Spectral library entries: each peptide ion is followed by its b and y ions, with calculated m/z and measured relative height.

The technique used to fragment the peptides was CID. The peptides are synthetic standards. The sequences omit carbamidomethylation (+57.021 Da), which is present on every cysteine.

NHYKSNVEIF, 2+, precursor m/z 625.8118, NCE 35
252.109=8 [b2]  279.170=7 [y2]  372.675=1 [b6++]
408.213=2 [y3]  415.172=6 [b3]  422.209=2 [b7++]
486.730=23 [b8++]  500.261=1 [y8++]  507.281=1 [y4]
543.267=100 [b4]  543.272=100 [b9++]  568.790=5 [y9++]
630.299=1 [b5]  708.356=1 [y6]  744.342=1 [b6]
836.451=4 [y7]  843.411=8 [b7]  972.453=14 [b8]
999.515=12 [y8]  1085.537=1 [b9]  1136.573=1 [y9]

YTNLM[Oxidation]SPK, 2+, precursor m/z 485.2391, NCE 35
147.113=1 [y1]  239.620=1 [y4++]  244.166=13 [y2]
265.118=27 [b2]  296.162=1 [y5++]  331.198=9 [y3]
353.184=2 [y6++]  379.161=4 [b3]  403.707=4 [y7++]
478.233=13 [y4]  492.245=2 [b4]  591.317=12 [y5]
639.281=5 [b5]  705.360=100 [y6]  726.313=10 [b6]
806.408=17 [y7]  823.365=1 [b7]

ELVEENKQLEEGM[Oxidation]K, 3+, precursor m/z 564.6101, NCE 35
176.088=1 [y3++]  243.134=7 [b2]  294.148=2 [y2]
305.131=5 [y5++]  342.202=2 [b3]  351.170=14 [y3]
361.673=14 [y6++]  421.716=7 [b7++]  425.702=8 [y7++]
471.245=4 [b4]  480.212=34 [y4]  485.746=4 [b8++]
489.750=10 [y8++]  542.288=7 [b9++]  546.771=18 [y9++]
600.288=2 [b5]  606.809=3 [b10++]  609.255=82 [y5]
611.293=56 [y10++]  671.330=2 [b11++]  675.814=100 [y11++]
699.841=1 [b12++]  714.330=2 [b6]  722.339=41 [y6]
725.348=51 [y12++]  773.359=1 [b13++]  842.425=3 [b7]
850.398=4 [y7]  970.484=1 [b8]  978.492=1 [y8]
1083.568=1 [b9]  1212.611=1 [b10]

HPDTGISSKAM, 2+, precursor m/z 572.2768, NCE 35
221.095=18 [y2]  235.119=53 [b2]  262.131=1 [y5++]
311.153=2 [b6++]  318.673=2 [y6++]  347.184=2 [y7++]
349.190=7 [y3]  350.146=11 [b3]  436.222=9 [y4]
451.194=12 [b4]  462.233=11 [b9++]  497.751=64 [b10++]
503.747=100 [y10++]  508.215=27 [b5]  523.254=36 [y5]
621.299=27 [b6]  636.339=5 [y6]  693.360=7 [y7]
708.331=19 [b7]  794.408=26 [y8]  795.363=29 [b8]
909.435=54 [y9]  923.458=19 [b9]  994.495=3 [b10]
1006.487=31 [y10]